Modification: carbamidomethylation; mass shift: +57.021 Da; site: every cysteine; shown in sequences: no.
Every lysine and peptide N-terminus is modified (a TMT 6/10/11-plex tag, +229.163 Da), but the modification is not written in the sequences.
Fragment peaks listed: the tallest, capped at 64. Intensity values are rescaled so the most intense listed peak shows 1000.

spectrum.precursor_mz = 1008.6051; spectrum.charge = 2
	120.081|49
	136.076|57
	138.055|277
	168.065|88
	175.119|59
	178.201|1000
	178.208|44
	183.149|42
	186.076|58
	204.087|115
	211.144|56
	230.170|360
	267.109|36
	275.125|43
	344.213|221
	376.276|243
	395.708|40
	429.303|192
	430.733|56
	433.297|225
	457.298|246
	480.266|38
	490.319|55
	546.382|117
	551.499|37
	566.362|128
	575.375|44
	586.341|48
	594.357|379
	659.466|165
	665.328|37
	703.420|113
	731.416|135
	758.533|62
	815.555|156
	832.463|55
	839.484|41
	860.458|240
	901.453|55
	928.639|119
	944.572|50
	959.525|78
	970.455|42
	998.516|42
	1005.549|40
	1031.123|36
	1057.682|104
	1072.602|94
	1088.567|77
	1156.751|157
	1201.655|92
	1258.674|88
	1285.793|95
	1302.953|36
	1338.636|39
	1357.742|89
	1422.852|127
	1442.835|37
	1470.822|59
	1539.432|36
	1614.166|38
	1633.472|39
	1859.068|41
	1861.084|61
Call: NLHHEVELGVLLGK
Chance of being right: 0.99
Theoretical neutral mass: 2015.1933 Da
Mass error: +1.1 ppm
Bond coverage: 13 of 13
Protein match: Oxaloacetate tautomerase FAHD1, mitochondrial (Fahd1, Q8R0F8)
Position in protein: 64-77
Protein's organism: Mus musculus
Observed mass: 2015.196 Da
Annotation: b3 = 594.36; tag ion = 230.17; b2 = 457.30; y1 = 376.28; b5 = 860.46; y2 = 433.30; b1 = 344.21; a2 = 429.30; y4 = 659.47; y9 = 1156.75; y6 = 815.56; b4 = 731.42; a3 = 566.36; y11 = 1422.85; y7 = 928.64; y3 = 546.38; y11-NH3++ = 703.42; y8 = 1057.68; y10 = 1285.79; b8 = 1201.66; b10 = 1357.74; b9 = 1258.67; b6 = 959.53; b7 = 1088.57; y5 = 758.53; b11 = 1470.82; a5 = 832.46; internal-HH = 275.13; a11 = 1442.84; internal-HE = 267.11

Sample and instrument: The sample material stems from Mus musculus. Conditions of this sample: run type: fraction series; material: liver; genotype: Hlcs floxed; time: 24 h fasted; tmt mix: eGFP-injected control and iCre-injected Hlcs liver knockout; fraction: 9. The peptides come from proteins digested with trypsin. Spectra were acquired by HCD fragmentation; the instrument was Orbitrap Fusion Lumos.